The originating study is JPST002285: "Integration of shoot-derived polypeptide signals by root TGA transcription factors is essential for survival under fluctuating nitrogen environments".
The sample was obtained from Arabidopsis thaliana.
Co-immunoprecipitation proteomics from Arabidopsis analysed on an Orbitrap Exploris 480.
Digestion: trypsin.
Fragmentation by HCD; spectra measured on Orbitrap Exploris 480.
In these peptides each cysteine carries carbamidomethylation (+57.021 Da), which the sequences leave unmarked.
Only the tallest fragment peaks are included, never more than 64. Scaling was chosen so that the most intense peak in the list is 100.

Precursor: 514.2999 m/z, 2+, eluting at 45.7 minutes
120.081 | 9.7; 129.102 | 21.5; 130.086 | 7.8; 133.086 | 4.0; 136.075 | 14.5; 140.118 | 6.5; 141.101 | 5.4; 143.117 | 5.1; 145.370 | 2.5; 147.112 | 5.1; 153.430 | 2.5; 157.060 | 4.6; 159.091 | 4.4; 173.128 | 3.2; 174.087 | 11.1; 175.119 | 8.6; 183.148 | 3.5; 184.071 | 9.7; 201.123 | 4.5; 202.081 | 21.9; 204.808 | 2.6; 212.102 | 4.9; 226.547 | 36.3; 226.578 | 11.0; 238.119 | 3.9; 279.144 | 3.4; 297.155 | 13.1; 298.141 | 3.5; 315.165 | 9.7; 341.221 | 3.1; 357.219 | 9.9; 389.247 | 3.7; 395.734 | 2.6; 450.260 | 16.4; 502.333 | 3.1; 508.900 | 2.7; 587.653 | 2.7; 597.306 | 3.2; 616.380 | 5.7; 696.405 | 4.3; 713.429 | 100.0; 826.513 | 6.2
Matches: {"NSIPNLTLR": 0.99}
Mods: none; Elemental formula: C44H78N14O14; Precursor mass error: +3.0 ppm; Matched intensity: 55%; Bonds covered: 6 of 8; Order not shown by the fragments: N1-S2, T7-L8
Annotation:
SI-CO internal 173.13
a2 174.09
y1 175.12
b2-H2O 184.07
SI internal 201.12
b2 202.08
PN internal 212.10
b3-H2O 297.16
b3-NH3 298.14
b3 315.17
y6 2+ 357.22
y3 389.25
y4 502.33
y5 616.38
y6-NH3 696.41
y6 713.43
y7 826.51